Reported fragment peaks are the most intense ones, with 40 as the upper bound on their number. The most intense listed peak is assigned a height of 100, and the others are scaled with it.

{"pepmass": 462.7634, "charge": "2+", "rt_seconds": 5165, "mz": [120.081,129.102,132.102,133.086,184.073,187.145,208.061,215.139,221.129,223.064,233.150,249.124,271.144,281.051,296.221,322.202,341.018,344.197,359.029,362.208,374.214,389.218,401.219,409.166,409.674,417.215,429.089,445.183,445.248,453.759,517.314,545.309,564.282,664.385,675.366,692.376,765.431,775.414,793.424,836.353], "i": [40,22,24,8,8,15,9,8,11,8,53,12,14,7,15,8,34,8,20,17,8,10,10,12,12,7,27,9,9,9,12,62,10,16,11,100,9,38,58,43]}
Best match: KYGPVFTI (90%)
PTMs: none; Elemental formula: C46H69N9O11; Monoisotopic mass: 923.5117 Da; Bond coverage: 3 of 7; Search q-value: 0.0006; Source protein: Cytochrome P450 2S1 (CYP2S1, Q96SQ9); Protein positions: 63-70; Protein's organism: Homo sapiens
What each peak is: 692.376 b6 | 545.309 b5 | 793.424 b7 | 233.150 y2 | 120.081 imm F | 775.414 b7-18 | 132.102 y1 | 362.208 y3-18 | 664.385 a6 | 249.124 internal FT | 517.314 a5 | 221.129 internal FT-28 | 401.219 internal GPVF | 765.431 a7 | 453.759 p-18^2+ | 445.248 internal PVFT | 215.139 y2-18 | 344.197 internal PVF | 417.215 internal YGPV

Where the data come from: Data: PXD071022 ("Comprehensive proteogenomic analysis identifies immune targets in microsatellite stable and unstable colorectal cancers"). Derived from Homo sapiens. Sample details: material: primary tumor tissue (colon); clinical group: mucinous adenocarcinoma; extract: HLA class I peptides (W6/32 immunoprecipitation). No protease digestion was performed before the peptides were measured. Which instrument? Orbitrap Ascend.